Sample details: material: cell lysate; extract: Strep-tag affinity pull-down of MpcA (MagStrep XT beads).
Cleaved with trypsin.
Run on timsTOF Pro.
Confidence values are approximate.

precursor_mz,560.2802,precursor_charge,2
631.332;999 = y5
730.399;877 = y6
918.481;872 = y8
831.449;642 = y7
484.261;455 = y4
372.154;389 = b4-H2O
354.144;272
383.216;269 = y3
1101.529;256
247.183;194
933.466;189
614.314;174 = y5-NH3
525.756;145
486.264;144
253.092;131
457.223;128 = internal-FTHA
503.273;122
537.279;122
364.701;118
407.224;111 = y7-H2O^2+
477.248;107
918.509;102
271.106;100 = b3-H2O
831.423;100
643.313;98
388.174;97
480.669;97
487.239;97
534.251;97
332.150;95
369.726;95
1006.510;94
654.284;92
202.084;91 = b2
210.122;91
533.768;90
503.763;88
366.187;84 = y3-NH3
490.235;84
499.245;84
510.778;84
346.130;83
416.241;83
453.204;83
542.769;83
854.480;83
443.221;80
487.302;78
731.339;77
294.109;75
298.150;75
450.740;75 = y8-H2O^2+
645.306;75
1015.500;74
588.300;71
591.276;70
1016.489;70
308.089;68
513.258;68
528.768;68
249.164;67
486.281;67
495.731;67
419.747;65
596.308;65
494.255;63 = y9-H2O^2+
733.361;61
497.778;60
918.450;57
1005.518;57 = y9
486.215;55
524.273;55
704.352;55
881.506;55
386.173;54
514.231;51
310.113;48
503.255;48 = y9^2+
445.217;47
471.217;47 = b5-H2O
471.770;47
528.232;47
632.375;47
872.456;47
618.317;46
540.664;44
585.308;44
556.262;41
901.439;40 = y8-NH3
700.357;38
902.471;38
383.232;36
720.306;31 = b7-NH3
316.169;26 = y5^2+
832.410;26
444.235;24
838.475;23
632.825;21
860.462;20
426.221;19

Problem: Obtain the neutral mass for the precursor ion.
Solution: 1118.546 Da, where the mass equals 2 times (m/z − 1.00728).

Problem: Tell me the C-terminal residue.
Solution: Arginine (R)

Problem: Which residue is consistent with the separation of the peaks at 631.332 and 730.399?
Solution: A difference of 99.067 is observed; it matches valine (V), residue mass 99.068.

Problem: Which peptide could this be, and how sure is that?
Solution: NSSTVFTHAR, probability 99%

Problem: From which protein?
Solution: Imidazolonepropionase (hutI, Q579E7), residues 4 to 13.

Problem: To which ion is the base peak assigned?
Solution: m/z 631.332 is labelled y5, which refers to the last 5 residues (FTHAR), charge 1+.

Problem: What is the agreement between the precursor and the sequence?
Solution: The calculated m/z equals 560.2807; accordingly, the error equals -0.9 ppm.

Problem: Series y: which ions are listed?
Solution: y3, y4, y5, y6, y7, y8 and y9.